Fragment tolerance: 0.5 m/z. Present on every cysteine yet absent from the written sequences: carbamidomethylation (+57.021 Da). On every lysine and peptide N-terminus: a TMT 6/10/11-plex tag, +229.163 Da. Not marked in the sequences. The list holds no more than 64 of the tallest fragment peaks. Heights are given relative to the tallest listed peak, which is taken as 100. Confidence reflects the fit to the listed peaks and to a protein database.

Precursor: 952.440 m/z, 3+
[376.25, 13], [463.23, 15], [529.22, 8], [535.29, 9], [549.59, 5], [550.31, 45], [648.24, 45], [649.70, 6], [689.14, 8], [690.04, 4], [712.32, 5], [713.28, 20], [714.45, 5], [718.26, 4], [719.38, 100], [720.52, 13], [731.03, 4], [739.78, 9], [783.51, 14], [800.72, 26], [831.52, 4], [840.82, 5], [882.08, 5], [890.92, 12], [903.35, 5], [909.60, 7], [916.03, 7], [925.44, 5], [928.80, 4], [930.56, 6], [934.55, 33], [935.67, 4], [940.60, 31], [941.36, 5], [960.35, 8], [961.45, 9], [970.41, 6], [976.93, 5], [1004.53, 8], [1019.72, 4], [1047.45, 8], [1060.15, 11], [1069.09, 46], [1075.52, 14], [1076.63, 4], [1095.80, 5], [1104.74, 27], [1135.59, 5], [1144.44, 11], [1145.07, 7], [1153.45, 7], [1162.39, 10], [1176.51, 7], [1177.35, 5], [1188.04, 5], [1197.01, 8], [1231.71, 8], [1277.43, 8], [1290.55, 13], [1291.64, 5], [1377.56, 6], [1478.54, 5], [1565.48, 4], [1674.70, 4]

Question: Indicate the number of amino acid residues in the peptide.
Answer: 23 amino acid residues.

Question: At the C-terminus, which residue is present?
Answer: Residue: lysine (K).

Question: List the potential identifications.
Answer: SSMIAPSTATNSSNDDSCSYSSK
Est. probability: 0.99

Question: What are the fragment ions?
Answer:
376.25 y1
463.23 y2
550.31 y3
713.28 y4
960.35 y6
1047.45 y7
1162.39 y8
1277.43 y9
1478.54 y11
739.78 y11 2+
1565.48 y12
783.51 y12 2+
890.92 y14 2+
976.93 y16 2+
1069.09 y18 2+
1104.74 y19 2+
535.29 b3
648.24 b4
719.38 b5
903.35 b7
1004.53 b8
1075.52 b9
1176.51 b10
1290.55 b11
1377.56 b12
689.14 b12 2+
1153.45 b20 2+
1197.01 b21 2+
1060.15 y18-H2O 2+
1188.04 b21-H2O 2+
1231.71 b22-H2O 2+
1144.44 y8-H2O or b20-H2O 2+
714.45 y4 isotope
720.52 b5 isotope
1076.63 b9 isotope
1177.35 b10 isotope
1291.64 b11 isotope

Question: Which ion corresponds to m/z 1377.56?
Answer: At m/z 1377.56 the ion is b12, which denotes the first 12 residues (SSMIAPSTATNS), charge 1+.